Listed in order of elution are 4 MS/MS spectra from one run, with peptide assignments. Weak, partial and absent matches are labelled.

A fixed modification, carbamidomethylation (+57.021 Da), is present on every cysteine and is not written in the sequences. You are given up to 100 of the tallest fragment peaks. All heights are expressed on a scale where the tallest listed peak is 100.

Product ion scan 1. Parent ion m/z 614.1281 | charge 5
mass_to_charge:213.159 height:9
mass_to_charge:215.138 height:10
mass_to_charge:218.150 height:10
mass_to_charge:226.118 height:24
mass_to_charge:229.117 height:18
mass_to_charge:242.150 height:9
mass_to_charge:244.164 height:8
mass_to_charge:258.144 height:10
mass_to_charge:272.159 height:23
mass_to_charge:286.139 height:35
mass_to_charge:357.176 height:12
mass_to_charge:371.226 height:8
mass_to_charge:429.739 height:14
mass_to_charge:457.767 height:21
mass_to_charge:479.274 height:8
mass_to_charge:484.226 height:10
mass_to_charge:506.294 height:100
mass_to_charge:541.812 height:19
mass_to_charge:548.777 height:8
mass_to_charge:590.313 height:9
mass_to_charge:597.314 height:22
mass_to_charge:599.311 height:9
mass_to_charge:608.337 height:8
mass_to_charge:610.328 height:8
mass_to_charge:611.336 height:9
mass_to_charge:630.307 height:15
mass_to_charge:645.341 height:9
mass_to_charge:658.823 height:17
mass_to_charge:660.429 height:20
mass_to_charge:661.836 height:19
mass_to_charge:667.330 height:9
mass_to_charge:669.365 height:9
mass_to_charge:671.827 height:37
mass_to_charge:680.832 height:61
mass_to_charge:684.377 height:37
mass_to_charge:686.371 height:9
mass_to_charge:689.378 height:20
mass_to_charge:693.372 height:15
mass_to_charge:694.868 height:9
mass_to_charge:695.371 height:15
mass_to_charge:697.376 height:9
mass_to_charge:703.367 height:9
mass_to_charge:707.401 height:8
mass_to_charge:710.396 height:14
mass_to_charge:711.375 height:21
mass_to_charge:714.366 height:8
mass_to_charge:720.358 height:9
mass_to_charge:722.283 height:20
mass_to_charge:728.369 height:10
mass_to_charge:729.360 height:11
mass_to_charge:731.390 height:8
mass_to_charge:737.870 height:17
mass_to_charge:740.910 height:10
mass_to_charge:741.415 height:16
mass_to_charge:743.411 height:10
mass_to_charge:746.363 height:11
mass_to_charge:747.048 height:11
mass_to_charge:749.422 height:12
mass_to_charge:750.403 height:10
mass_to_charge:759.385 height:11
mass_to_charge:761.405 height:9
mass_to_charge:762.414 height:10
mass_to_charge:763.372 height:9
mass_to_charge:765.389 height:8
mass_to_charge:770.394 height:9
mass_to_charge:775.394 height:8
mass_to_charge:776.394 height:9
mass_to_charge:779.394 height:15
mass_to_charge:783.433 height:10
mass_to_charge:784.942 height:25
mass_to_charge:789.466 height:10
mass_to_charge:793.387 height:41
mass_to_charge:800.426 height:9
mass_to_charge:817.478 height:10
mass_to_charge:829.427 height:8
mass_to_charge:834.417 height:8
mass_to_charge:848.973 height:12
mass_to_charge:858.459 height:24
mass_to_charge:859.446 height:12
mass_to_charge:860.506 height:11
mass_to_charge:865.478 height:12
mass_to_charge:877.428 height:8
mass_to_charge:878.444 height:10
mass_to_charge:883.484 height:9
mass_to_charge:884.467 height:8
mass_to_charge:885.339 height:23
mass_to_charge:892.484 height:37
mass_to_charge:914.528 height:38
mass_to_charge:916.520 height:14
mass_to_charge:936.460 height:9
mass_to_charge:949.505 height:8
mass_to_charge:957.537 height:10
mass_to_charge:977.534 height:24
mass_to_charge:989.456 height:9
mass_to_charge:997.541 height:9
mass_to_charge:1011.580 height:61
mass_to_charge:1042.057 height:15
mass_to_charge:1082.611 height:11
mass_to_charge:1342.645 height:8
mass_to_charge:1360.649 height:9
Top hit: FAQHLLDRDYTPQIGDIAPPKVDVASAK picked at isotope +1 99%
Mods: none
Observed mass: 3065.604 Da (M+1 peak)
Peak annotations:
y10(2+): 506.294
b11(2+): 680.832
y10: 1011.580
b13(2+): 793.387
y9: 914.528
b11-H2O(2+): 671.827
y14(2+): 684.377
int(IGD): 286.139
int(PQ): 226.118
b5: 597.314
y9(2+): 457.767
y7: 689.378
y11(2+): 541.812
int(LD): 229.117
y15(2+) 13C: 741.415
b6-NH3: 693.372
b10(2+): 630.307
b6: 710.396
int(GDIA): 357.176
y11: 1082.611
b12(2+): 729.360
y2: 218.150
int(VAS): 258.144
y8: 817.478
b4: 484.226
y15(2+): 740.910
b15(2+): 878.444
y6: 590.313
b11: 1360.649
int(QI): 242.150
b12-H2O(2+): 720.358
p-H2O(5+): 610.328
b9(2+): 548.777
b11-H2O: 1342.645

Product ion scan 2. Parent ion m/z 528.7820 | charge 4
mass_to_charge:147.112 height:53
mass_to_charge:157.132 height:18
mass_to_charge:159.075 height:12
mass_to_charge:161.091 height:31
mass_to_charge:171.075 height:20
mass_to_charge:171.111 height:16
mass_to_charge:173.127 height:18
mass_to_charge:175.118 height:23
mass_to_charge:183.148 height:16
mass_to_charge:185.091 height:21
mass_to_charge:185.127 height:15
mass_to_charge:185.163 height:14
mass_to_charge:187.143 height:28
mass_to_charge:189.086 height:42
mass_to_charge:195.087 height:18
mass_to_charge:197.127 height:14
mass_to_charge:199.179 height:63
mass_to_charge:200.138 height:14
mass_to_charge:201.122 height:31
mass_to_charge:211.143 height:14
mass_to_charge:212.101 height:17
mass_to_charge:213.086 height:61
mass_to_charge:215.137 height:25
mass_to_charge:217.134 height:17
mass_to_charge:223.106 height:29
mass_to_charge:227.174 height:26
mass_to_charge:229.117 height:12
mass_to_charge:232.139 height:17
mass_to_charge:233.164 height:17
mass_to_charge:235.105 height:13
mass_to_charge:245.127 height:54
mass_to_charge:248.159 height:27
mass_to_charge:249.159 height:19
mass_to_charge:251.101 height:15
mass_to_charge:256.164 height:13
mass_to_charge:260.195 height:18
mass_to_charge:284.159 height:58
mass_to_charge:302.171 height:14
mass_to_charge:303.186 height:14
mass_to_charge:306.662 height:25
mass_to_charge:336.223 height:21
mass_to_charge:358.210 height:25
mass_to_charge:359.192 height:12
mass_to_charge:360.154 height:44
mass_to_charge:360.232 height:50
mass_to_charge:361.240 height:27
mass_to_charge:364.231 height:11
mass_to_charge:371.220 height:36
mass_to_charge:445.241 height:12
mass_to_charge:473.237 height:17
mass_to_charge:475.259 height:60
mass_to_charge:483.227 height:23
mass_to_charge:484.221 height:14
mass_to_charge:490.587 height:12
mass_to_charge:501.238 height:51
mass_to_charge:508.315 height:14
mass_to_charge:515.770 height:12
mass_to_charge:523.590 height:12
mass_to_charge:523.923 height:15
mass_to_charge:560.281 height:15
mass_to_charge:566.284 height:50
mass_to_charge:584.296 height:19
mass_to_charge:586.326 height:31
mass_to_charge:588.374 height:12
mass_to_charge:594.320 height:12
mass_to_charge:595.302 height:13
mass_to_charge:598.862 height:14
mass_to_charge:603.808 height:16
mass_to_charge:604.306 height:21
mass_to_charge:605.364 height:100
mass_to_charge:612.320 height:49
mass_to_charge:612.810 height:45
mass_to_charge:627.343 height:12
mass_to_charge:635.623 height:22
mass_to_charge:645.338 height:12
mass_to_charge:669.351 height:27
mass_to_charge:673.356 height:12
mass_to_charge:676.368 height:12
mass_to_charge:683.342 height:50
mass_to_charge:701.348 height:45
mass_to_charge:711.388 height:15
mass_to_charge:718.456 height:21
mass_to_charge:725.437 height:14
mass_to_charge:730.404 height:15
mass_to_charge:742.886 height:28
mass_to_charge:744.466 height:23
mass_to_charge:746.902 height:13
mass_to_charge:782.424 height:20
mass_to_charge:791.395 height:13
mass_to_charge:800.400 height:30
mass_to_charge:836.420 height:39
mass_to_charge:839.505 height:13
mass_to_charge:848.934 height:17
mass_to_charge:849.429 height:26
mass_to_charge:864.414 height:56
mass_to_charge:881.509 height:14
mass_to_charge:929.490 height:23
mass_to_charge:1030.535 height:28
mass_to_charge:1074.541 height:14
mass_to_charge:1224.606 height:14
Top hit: STILPDFIGHTFAVHDGRK picked at isotope +1 50% / STIIPDFIGHTFAVHDGRK picked at isotope +1 50%
I/L variants: identical fragment masses.
Observed mass: 2111.099 Da (M+1 peak)
Peak annotations under the best match:
y4: 475.259
b3-H2O: 284.159
y1: 147.112
y3: 360.232
y15(3+): 566.284
y5: 612.320
y11(2+): 612.810
int(PDF): 360.154
b2: 189.086
a2: 161.091
y14(2+): 800.400
y13(2+): 742.886
y9: 1030.535
y12(2+): 669.351
y15(2+) 13C: 849.429
y5(2+): 306.662
y8: 929.490
y11-NH3(2+): 604.306
y7: 782.424
b2-H2O: 171.075
y10(2+): 584.296
y15(2+): 848.934
int(LPDF): 473.237
y11-H2O(2+): 603.808
y6: 711.388
y11: 1224.606
b3: 302.171
y14-H2O(2+): 791.395
y9(2+): 515.770

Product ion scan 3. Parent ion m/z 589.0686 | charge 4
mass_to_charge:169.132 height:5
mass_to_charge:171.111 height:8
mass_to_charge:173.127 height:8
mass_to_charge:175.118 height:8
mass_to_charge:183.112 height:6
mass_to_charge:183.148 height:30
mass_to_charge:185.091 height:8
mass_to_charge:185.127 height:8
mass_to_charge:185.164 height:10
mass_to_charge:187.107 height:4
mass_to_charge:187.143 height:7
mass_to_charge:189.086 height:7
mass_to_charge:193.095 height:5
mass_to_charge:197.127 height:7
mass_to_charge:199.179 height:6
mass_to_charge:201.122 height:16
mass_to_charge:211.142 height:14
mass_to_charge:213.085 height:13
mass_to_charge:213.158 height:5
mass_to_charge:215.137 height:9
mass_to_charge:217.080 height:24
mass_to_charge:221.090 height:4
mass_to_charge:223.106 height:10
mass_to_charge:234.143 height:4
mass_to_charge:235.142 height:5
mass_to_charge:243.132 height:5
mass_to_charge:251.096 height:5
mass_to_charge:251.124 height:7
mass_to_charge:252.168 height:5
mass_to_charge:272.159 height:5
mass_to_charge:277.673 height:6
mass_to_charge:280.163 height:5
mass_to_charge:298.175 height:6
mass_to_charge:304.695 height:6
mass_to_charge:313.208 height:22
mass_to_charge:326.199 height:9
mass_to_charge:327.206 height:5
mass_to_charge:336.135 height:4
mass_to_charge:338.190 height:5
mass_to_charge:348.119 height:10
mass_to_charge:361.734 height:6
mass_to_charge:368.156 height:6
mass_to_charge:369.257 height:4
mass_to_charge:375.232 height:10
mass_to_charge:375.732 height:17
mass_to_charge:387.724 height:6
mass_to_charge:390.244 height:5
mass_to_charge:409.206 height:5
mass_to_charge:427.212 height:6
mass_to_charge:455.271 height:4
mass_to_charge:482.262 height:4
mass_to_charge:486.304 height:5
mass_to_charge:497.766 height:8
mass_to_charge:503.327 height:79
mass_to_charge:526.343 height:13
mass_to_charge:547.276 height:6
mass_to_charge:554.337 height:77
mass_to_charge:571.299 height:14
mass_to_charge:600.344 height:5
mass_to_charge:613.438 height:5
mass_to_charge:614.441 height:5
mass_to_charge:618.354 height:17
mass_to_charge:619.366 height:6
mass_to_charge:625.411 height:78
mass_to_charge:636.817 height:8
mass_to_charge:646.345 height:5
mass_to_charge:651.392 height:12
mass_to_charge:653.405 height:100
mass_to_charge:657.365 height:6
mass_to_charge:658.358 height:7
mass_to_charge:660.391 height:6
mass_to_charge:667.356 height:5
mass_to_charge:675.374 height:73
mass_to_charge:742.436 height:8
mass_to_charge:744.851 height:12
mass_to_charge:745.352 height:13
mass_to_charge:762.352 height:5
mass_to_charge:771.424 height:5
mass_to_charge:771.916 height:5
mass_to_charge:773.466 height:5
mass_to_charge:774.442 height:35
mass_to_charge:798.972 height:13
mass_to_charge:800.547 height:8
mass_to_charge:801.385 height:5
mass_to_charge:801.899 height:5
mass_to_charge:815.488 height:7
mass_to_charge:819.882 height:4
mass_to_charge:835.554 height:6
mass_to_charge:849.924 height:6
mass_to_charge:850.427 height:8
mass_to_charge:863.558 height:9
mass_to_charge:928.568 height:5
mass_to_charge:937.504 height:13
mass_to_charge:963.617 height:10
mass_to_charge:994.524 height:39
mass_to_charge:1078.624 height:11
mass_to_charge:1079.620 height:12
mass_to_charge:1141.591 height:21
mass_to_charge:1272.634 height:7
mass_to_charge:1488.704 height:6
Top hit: VIRANVPLSEMFGYVGDLRSK picked at isotope +2 99%
Mods: none
Observed mass: 2352.245 Da (M+2 peak)
Peak annotations:
b6: 653.405
y4: 503.327
a6: 625.411
b5: 554.337
y6: 675.374
y9: 994.524
y7: 774.442
int(PL-CO): 183.148
int(SE): 217.080
y10: 1141.591
y5: 618.354
b7(2+): 375.732
int(LS): 201.122
y10(2+): 571.299
int(PL): 211.142
y8: 937.504
y13(2+) 13C: 745.352
a5: 526.343
b10: 1079.620
y13(2+): 744.851
a2: 185.164
int(SEM): 348.119
y15(2+) 13C: 850.427
y9(2+): 497.766
y11(2+): 636.817
int(LS-CO): 173.127
int(SE-CO): 189.086
y11: 1272.634
int(VP): 197.127
b5(2+): 277.673
int(PLS): 298.175
y15(2+): 849.924
int(LS-H2O): 183.112
int(FGY): 368.156
y7(2+): 387.724
y13: 1488.704
y6-H2O: 657.365
b6(2+): 327.206
y6(2+): 338.190
y3: 390.244
int(GY-CO): 193.095
b2: 213.158
int(VP-CO): 169.132
y4-NH3: 486.304
y5-H2O: 600.344
int(PLS-H2O): 280.163
y4(2+): 252.168
int(MFG): 336.135
b3: 369.257
int(IRAN): 455.271
int(GY): 221.090
y2: 234.143

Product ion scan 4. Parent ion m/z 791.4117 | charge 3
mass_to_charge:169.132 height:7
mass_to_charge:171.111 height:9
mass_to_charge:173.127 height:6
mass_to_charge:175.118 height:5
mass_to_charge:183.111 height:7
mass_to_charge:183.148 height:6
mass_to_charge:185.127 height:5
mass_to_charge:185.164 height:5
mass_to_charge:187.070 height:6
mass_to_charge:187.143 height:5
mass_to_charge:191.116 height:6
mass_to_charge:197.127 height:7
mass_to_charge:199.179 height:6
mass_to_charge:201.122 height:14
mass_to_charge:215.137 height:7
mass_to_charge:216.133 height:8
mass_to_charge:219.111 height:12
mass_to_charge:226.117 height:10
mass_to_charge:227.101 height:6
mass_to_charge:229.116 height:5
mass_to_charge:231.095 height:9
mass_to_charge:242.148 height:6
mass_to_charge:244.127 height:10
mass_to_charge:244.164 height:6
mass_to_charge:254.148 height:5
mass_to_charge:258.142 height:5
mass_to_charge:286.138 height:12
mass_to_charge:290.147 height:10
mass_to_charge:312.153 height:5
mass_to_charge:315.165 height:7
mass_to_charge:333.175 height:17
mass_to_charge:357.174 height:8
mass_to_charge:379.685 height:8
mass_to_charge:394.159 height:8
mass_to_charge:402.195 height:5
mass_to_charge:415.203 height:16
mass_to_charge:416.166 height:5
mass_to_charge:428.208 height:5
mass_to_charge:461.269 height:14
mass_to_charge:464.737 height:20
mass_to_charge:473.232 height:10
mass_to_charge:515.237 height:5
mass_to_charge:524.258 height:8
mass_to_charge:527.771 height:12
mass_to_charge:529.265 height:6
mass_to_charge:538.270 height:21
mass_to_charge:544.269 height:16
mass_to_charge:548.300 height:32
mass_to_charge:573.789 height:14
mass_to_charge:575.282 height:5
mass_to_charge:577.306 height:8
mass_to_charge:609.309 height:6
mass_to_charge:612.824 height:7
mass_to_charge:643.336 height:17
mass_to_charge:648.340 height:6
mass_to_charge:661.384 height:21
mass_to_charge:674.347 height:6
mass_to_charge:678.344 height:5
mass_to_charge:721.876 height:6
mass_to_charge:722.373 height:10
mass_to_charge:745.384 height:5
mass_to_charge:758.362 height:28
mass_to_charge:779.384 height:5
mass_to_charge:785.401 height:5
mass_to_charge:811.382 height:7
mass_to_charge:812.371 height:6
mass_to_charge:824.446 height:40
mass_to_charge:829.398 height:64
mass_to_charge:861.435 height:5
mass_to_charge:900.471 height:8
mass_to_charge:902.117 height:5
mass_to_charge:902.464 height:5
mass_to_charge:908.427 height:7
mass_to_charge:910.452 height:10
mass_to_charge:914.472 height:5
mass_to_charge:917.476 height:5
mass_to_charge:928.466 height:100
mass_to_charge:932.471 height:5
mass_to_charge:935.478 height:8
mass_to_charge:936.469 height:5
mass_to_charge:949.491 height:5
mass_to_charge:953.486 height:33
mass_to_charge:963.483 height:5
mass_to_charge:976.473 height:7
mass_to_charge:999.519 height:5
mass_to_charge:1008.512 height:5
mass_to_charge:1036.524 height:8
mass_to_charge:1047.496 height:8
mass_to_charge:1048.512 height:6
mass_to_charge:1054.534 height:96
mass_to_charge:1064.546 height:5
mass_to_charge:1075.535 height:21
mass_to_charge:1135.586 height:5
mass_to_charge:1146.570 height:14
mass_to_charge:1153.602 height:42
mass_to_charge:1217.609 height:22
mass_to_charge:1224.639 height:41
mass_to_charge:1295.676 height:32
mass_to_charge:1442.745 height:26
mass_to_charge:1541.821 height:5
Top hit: KDSAAAVDAVFAAVTEYLSKGEK picked at isotope +2 99%
Mods: none
Observed mass: 2371.213 Da (M+2 peak)
Peak annotations:
b10: 928.466
y9: 1054.534
b9: 829.398
y10: 1153.602
y11: 1224.639
y7: 824.446
y8: 953.486
y12: 1295.676
y5: 548.300
b8: 758.362
y13: 1442.745
b13: 1217.609
y6: 661.384
b11(2+): 538.270
b11: 1075.535
b10(2+): 464.737
y3: 333.175
b7: 643.336
b6: 544.269
b9(2+): 415.203
b12(2+): 573.789
y4: 461.269
int(VT): 201.122
b12: 1146.570
y9(2+): 527.771
int(FA): 219.111
int(AVD): 286.138
int(FAA): 290.147
b2: 244.127
y13(2+) 13C: 722.373
b5: 473.232
b2-H2O: 226.117
b10-H2O: 910.452
int(AV): 171.111
int(TE): 231.095
a10: 900.471
y9-H2O: 1036.524
a2: 216.133
y8-H2O: 935.478
b8(2+): 379.685
int(AAVD): 357.174
int(TEY): 394.159
y10(2+): 577.306
int(VT-H2O): 183.111
y3-H2O: 315.165
y11(2+): 612.824
b9-H2O: 811.382
int(VT-CO): 173.127
b2-NH3: 227.101
y12(2+): 648.340
y13(2+): 721.876
int(AAV): 242.148
b13(2+): 609.309
b11-H2O(2+): 529.265
b9-NH3: 812.371
int(FA-CO): 191.116
int(DA): 187.070
b4: 402.195
y2-H2O: 258.142
y8-NH3: 936.469
y10-H2O: 1135.586
y18(2+): 949.491
y14: 1541.821

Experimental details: Sample details: organism: Homo sapiens; material: dental calculus (archaeological). Proteolytic enzyme: trypsin. Fragmentation: HCD; instrument: Q Exactive Plus.